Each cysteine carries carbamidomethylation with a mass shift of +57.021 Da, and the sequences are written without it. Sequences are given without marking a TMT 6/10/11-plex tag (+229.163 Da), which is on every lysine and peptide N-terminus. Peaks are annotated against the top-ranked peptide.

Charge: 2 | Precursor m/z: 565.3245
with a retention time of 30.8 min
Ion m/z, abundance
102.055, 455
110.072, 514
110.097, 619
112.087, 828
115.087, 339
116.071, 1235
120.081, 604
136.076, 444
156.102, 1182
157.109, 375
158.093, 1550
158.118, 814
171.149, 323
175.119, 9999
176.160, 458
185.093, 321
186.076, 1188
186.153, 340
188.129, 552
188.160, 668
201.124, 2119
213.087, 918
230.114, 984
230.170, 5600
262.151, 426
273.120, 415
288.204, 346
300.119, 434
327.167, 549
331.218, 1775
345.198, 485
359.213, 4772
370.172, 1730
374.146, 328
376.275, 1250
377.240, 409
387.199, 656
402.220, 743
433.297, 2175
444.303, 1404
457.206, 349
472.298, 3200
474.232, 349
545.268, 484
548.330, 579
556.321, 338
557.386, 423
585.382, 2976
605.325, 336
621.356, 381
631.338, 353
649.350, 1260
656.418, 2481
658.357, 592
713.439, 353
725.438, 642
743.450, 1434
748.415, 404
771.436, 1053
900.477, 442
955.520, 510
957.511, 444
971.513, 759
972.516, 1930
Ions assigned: 175.119: y1, 230.170: intact tag, 359.213: b1, 472.298: b2, 585.382: b3, 656.418: b4, 331.218: a1, 370.172: y3-NH3, 158.093: y1-NH3, 743.450: b5, 444.303: a2, 771.436: y7, 213.087: int. PD, 112.087: R-NH3 immonium, 387.199: y3, 725.438: b5-H2O, 658.357: y6, 545.268: y5, 102.055: E immonium, 300.119: int. SPD, 557.386: a3, 273.120: y2-NH3, 157.109: y1-H2O, 457.206: y4-NH3, 474.232: y4, 556.321: precursor-H2O(2+), 185.093: int. SP
Candidates: {"EILASPDR": "99%"}
PTMs: only the fixed ones; Error: +0.2 ppm; Intensity explained: 63%

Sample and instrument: The sample under study is from Mus musculus. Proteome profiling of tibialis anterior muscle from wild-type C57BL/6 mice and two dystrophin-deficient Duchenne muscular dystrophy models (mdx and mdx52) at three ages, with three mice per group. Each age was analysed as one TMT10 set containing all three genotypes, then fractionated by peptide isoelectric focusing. Conditions of this sample: strain: C57BL/6 background; material: tibialis anterior muscle; health: mixed: healthy and Duchenne muscular dystrophy models; time: 80 weeks of age; multiplexed genotypes: wild type, mdx, mdx52 (3 mice each); fraction: IEF fraction 32. The protease here was trypsin. Recorded with HCD fragmentation (instrument: Q Exactive).